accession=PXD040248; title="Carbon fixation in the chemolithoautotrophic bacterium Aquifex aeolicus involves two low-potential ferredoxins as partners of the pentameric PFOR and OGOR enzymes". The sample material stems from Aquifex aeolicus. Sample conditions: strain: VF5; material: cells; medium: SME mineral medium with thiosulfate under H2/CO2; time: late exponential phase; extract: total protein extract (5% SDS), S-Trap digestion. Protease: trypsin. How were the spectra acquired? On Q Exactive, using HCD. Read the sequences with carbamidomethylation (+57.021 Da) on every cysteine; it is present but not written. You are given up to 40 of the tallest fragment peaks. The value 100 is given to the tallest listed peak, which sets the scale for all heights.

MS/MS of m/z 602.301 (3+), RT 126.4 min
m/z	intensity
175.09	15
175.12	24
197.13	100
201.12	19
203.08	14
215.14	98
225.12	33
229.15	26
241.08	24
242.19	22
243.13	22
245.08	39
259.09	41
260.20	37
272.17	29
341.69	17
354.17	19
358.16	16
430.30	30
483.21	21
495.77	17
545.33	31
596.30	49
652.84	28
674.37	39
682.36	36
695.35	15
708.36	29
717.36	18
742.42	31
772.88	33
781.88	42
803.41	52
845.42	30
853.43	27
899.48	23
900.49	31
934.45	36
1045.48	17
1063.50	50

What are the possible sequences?
* ELEELKEMEEDGLIK (99%)

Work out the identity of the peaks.
215.14 (a2); 225.12 (b2-H2O); 241.08 (int EE-H2O); 242.19 (y2-H2O); 243.13 (b2); 245.08 (int ED); 259.09 (int EE); 260.20 (y2); 354.17 (b3-H2O); 430.30 (y4); 483.21 (b4-H2O); 545.33 (y5); 596.30 (y10^2); 652.84 (y11^2); 674.37 (y6); 708.36 (y12-H2O^2); 717.36 (y12^2); 772.88 (y13-H2O^2); 781.88 (y13^2); 803.41 (y7); 853.43 (b7-H2O); 934.45 (y8); 1045.48 (y9-H2O); 1063.50 (y9)

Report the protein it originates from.
Oxygen-independent coproporphyrinogen III oxidase (hemN, O67886), residues 403 to 417.

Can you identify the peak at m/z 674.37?
m/z: 674.37 | Ion: y6 | Description: the last 6 residues (EDGLIK), charge 1+

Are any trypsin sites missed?
1, namely after K6.

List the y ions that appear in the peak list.
y2, y4, y5, y6, y7, y8, y9, y10, y11, y12 and y13.